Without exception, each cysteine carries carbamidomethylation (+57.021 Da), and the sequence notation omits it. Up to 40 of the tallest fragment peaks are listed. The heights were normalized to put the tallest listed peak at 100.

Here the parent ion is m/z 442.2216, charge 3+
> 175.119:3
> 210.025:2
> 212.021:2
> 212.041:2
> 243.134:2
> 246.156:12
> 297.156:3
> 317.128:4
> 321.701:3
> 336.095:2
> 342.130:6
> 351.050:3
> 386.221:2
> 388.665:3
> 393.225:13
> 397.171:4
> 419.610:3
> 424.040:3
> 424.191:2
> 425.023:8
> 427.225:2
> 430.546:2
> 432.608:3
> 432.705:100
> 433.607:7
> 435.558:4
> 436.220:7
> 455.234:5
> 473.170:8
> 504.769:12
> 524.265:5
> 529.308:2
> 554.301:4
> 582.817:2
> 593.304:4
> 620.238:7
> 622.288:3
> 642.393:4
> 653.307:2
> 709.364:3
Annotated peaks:
y1 +R 175.119
y5 593.304
y5 2+ 297.156
y8 2+ +GMK 455.234
y9 2+ +V 504.769
y10 2+ +V 554.301
y11 2+ +G 582.817
b3 +CGV 317.128
prec-H2O 3+ 436.220
Top candidate: CGVVGMKPTYGR - 0.99
Precursor error: +0.2 ppm; Cleavages seen: 6 of 11; Termini: one end was not made by the enzyme; Stretches of unproven order: G5-K7, P8-G11

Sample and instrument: The material is from Staphylococcus aureus. The sample: strain: USA300 JE2; material: cells; medium: tryptic soy agar with 100 mM MgCl2; time: 24 h growth; extract: streptavidin enrichment of probe-labelled proteins. Cleavage enzyme: trypsin. MS2 spectra: CID, acquired on LTQ Orbitrap.